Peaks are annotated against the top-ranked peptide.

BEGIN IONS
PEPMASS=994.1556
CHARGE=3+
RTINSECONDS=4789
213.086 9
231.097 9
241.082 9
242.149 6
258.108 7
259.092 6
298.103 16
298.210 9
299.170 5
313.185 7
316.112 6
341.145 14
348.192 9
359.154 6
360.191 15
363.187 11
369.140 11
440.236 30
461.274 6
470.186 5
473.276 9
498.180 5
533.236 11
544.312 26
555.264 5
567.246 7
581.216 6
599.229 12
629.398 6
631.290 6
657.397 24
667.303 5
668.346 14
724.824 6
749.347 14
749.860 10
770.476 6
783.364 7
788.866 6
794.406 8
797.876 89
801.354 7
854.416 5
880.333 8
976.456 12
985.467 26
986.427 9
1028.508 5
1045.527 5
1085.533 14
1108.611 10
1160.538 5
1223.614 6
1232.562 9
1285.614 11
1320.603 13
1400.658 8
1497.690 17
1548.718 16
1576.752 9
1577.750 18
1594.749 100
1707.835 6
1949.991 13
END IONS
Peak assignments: 1594.749 (y15), 797.876 (y15^2+), 544.312 (int PVYLA), 657.397 (int PVYLAL), 1497.690 (y14), 298.103 (b3-H2O), 360.191 (y6-H2O^2+), 749.347 (y14^2+), 1085.533 (y10), 599.229 (b6-H2O), 363.187 (y3), 369.140 (b4-H2O), 1285.614 (y12), 298.210 (int LAL), 473.276 (int PVYL), 348.192 (int YLA), 231.097 (a2), 241.082 (b2-H2O), 213.086 (int PD), 794.406 (y7), 258.108 (int EGA), 788.866 (y15-H2O^2+), 1707.835 (y16), 359.154 (int GAET), 259.092 (b2), 461.274 (int YLAL), 316.112 (b3), 1160.538 (b11), 854.416 (y16^2+), 498.180 (b5-H2O), 470.186 (int PDAEG), 1028.508 (y9)
Rank 1: EEGAETPVYLALLPPDAEGPHGQFVSEK [highly likely, 90%]
PTMs: none; Elemental formula: C134H202N32O45; Calculated monoisotopic mass: 2979.4502 Da; Explained intensity: 61%; Organism: Homo sapiens

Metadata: Biological source: Homo sapiens. Sample conditions: clinical group: rheumatoid arthritis; material: CD4+ T cells; method: LC-MS/MS Q Exactive. Fragmentation = HCD.